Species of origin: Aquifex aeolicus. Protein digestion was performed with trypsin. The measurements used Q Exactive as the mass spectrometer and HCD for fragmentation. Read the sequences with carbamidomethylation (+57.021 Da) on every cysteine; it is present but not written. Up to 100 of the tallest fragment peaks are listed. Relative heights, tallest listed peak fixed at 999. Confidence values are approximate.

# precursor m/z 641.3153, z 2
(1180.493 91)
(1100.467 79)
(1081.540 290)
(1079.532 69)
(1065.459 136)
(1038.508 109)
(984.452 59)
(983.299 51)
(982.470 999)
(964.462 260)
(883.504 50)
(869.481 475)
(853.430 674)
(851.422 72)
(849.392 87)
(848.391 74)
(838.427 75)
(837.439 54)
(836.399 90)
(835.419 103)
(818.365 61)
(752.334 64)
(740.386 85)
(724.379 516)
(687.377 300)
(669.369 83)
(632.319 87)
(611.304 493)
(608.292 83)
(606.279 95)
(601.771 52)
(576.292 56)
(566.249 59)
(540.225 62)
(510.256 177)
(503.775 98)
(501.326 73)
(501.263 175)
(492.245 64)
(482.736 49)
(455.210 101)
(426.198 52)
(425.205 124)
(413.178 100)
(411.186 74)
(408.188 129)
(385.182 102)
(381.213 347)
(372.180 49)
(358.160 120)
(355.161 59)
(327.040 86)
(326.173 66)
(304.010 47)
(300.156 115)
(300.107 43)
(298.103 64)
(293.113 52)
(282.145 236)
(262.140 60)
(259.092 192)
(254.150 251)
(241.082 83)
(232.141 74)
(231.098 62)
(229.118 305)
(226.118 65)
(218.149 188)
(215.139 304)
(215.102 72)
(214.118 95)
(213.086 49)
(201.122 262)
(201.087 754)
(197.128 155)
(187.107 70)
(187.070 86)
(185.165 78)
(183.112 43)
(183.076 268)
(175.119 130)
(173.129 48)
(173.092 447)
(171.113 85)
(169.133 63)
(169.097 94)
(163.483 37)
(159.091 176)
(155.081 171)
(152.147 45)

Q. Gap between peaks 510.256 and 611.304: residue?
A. The observed gap, 101.048, agrees with the residue mass of threonine (T), 101.048.

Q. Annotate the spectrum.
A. 171.113 (int AV), 173.092 (a2), 183.076 (b2-H2O), 197.128 (int LT-H2O), 201.087 (b2), 201.122 (y2-NH3), 213.086 (int TE-H2O), 215.139 (int LT), 218.149 (y2), 229.118 (int VE), 231.098 (int TE), 241.082 (int EE-H2O), 259.092 (int EE), 282.145 (b3-H2O), 293.113 (int EY), 300.156 (b3), 358.160 (int VEE), 381.213 (y3), 411.186 (b4-H2O), 482.736 (y8-H2O++), 492.245 (y4-H2O), 510.256 (y4), 540.225 (b5-H2O), 611.304 (y5), 835.419 (y7-H2O), 836.399 (y7-NH3), 853.430 (y7), 964.462 (y8-H2O), 982.470 (y8), 1081.540 (y9)

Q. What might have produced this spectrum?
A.
  EAVEELTEYAK - 99%

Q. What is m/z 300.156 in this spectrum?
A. The ion b3 accounts for m/z 300.156: the first 3 residues (EAV), charge 1+.